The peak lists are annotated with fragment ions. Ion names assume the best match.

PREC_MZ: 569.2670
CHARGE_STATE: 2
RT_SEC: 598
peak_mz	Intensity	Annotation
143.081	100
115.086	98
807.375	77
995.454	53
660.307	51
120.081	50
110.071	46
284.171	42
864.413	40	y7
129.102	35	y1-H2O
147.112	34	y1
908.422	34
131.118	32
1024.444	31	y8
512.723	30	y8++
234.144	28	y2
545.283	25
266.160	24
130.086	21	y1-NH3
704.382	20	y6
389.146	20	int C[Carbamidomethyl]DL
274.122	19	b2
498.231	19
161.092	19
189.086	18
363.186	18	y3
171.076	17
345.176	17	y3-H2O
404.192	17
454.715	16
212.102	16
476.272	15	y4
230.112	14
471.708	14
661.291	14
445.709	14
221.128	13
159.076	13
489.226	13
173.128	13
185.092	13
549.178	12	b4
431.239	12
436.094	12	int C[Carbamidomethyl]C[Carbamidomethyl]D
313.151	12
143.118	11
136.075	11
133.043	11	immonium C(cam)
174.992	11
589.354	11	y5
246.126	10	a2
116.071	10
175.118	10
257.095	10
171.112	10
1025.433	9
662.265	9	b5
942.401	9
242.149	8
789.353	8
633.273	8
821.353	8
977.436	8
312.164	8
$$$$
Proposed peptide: IC[Carbamidomethyl]C[Carbamidomethyl]DLIESK
Certainty: 99%
Alternatives: none
Modified residues: carbamidomethylation on C2 and carbamidomethylation on C3 | Chemical formula: C46H80N12O17S2 | Monoisotopic mass: 1136.5206 Da | Precursor mass error: -1.0 ppm | Backbone bonds with an ion: 8 of 8 | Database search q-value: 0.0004 | Species: Dictyostelium discoideum | Precursor neutral mass: 1136.519 Da

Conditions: Species listed for the study: Dictyostelium discoideum and Salmonella enterica subsp. enterica serovar Typhimurium str. 14028S. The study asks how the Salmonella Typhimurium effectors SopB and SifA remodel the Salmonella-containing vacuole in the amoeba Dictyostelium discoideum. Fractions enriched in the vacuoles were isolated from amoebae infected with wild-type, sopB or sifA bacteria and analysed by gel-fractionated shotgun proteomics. Sample details: fraction: gel slice 3. Proteins were cut into peptides with trypsin. Recorded with HCD fragmentation (instrument: Q Exactive).